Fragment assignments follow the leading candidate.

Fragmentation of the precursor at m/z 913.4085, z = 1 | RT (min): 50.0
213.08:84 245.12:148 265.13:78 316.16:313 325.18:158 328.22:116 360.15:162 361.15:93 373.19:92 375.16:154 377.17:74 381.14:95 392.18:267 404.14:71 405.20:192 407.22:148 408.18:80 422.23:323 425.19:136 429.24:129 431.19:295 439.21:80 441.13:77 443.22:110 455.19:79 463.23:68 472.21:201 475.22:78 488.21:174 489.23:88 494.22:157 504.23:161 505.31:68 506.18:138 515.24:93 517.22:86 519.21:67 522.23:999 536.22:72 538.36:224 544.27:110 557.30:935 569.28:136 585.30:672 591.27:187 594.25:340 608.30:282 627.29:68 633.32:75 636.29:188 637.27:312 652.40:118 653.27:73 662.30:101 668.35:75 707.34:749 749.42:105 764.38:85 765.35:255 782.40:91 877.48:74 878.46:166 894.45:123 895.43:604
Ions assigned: 522.23: y5, 707.34: b6, 895.43: precursor-H2O, 316.16: int. PFA, 637.27: y6, 431.19: int. DPFA, 608.30: a5, 392.18: b3, 636.29: b5, 360.15: int. DPF, 425.19: y4, 373.19: int. PFAG, 489.23: b4, 764.38: b7
Peptide candidates:
#1 IYDPFAGM (0.99)
Monoisotopic mass: 912.4051 Da | Mass error: -4.3 ppm | Matched intensity: 38% | Bonds covered: 6 of 7 | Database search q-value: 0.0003 | Source protein: Phosphoinositide 3-kinase adapter protein 1 (PIK3AP1, Q6ZUJ8)

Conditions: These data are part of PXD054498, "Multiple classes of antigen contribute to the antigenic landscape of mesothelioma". Sample source (organism): Homo sapiens. Experimental condition: material: pleural effusion cells; clinical group: epithelioid malignant pleural mesothelioma; extract: HLA class I peptides (W6/32 immunoprecipitation). Enzyme: none (no digestion step). Note that the instrument was Bruker Daltonics timsTOF series.